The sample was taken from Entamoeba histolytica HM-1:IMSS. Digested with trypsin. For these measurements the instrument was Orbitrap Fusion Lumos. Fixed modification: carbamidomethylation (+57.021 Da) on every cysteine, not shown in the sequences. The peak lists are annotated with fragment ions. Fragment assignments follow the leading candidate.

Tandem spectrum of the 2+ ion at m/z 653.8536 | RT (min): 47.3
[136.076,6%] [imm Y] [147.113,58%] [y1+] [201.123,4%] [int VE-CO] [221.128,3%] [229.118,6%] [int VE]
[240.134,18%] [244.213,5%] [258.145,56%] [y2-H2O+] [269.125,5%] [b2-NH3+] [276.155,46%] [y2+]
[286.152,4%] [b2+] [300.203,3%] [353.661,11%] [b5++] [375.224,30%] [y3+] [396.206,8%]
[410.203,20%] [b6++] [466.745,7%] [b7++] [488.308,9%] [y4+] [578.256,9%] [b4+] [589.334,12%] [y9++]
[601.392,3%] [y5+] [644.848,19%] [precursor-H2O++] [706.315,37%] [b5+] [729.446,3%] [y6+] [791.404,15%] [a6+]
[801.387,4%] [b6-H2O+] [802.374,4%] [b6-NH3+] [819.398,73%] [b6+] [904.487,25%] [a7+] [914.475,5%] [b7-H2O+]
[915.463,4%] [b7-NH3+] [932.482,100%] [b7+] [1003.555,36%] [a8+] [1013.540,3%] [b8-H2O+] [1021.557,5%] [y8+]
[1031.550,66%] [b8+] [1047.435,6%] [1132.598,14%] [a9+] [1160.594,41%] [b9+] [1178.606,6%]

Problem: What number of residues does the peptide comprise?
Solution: 10 residues long.

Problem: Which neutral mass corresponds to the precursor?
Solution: It comes to 1305.693 Da, via (m/z − 1.00728) × 2.

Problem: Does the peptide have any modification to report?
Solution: No modification to report.

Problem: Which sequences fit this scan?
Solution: ERYEQLLVEK, probability 0.99

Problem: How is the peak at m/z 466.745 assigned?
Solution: m/z 466.745 is identified as b7++, representing the first 7 residues (ERYEQLL), charge 2+.

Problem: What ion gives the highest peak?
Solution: m/z 932.482 represents b7+, namely the first 7 residues (ERYEQLL), charge 1+.